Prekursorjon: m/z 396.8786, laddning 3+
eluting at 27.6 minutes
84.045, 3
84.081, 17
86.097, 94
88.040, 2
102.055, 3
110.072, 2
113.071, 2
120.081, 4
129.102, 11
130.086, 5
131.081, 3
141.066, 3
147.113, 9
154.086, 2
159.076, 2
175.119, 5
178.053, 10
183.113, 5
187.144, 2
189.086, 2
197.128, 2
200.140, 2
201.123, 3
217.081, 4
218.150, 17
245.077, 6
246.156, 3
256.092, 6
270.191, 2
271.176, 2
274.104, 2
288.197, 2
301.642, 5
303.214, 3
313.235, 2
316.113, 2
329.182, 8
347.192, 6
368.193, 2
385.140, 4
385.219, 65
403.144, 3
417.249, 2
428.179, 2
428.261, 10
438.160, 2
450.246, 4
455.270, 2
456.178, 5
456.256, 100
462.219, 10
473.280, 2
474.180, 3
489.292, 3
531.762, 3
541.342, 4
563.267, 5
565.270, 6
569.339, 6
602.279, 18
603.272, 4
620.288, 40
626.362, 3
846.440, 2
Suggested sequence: RLDAIGTDEAK, firm
Modified residues: none
Precursor error: -0.5 ppm
Intensity explained: 84%
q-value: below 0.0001
From protein: Transaldolase (tal, A0A9R0NVB3)
Residues: 215-225
Measured neutral mass: 1187.614 Da
Peaks accounted for:
ion	m/z
immonium E-H2O	84.05
immonium K-NH3	84.08
immonium L/I	86.10
immonium D	88.04
immonium E	102.06
y1-H2O	129.10
y1-NH3	130.09
GT-CO internal	131.08
GT-H2O internal	141.07
y1	147.11
GT internal	159.08
TD-CO internal	189.09
y2-H2O	200.14
y2-NH3	201.12
TD internal	217.08
y2	218.15
DE internal	245.08
GTD-H2O internal	256.09
b2	270.19
GTD internal	274.10
y6-H2O++	301.64
DEA internal	316.11
y3-H2O	329.18
y3	347.19
b3-NH3	368.19
b3	385.22
GTDE internal	403.14
a4	428.26
b4	456.26
y4	462.22
a5	541.34
y5	563.27
b5	569.34
y6-H2O	602.28
y6	620.29
b6	626.36

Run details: The sample under study is from Amycolatopsis mediterranei S699. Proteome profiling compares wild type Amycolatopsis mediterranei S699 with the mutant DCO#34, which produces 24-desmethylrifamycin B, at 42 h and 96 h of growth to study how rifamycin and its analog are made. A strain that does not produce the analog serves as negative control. Sample conditions: material: cells. Enzymatic digestion was performed using trypsin. Acquisition instrument: Q Exactive.